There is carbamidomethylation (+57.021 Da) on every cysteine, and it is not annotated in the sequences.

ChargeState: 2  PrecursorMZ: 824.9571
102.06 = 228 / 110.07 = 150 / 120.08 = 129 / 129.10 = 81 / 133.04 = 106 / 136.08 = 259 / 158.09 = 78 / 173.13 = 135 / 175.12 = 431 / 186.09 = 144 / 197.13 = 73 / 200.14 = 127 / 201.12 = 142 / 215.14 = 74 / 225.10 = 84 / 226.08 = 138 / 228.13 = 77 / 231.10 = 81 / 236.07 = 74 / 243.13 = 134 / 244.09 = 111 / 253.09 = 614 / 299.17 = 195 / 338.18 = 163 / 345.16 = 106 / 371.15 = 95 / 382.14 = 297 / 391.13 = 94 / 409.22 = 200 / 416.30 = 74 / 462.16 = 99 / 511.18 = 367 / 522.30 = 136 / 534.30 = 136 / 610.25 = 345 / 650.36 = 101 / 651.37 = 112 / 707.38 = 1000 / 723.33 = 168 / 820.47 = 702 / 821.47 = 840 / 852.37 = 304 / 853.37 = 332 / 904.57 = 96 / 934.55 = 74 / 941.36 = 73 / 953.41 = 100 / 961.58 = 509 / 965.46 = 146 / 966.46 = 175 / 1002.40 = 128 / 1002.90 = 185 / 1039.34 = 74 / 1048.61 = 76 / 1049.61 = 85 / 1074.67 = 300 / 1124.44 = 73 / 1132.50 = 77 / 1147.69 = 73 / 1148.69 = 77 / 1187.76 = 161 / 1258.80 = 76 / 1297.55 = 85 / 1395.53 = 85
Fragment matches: [(961.58, "y8"), (175.12, "y1"), (1074.67, "y9"), (102.06, "imm. E"), (1187.76, "y10"), (120.08, "imm. F"), (133.04, "imm. C(cam)"), (462.16, "b4"), (904.57, "y7"), (391.13, "b3"), (231.10, "b2"), (158.09, "y1-NH3"), (1258.80, "y11"), (416.30, "y3")]
Candidate sequences:
  TECALLGFLLDLKR, probability 99%
Elemental formula: C74H125N19O21S | Theoretical neutral mass: 1647.9018 Da | Matched intensity: 20% | Protein's organism: Mus musculus | Observed mass: 1647.900 Da | Stretches of unproven order: T1-E2, F8-D11, L12-K13

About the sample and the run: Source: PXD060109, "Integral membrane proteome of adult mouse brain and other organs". The sample was prepared from Mus musculus. Conditions of this sample: genotype: wild type; material: lung; extract: integral membrane fraction (carbonate-extracted); time: adult. Peptides were produced with trypsin as the protease.